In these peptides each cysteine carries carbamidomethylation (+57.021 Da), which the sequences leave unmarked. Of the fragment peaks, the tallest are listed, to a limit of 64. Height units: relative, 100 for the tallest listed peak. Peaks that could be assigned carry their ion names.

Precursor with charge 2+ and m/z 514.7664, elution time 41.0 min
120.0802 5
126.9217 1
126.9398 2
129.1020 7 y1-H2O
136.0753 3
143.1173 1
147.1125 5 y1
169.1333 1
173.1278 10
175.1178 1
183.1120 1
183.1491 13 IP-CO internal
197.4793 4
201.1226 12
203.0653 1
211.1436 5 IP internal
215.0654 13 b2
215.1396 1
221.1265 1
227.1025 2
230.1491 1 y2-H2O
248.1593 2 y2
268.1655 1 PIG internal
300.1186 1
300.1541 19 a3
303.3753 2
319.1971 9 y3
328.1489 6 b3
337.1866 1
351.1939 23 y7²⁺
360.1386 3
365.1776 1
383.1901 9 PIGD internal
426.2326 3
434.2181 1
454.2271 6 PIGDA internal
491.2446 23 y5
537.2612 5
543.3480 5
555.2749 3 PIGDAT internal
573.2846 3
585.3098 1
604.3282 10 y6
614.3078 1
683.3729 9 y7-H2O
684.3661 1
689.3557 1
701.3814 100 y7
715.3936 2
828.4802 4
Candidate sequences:
#1 (ac)-GDIPIGDATK, very strong
Molecular formula: C44H73N11O17; Mass error: -0.3 ppm; Intensity explained: 76%; Bonds covered: 7 of 9; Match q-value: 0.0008

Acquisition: Digestion was done with trypsin. Fragmentation method: HCD.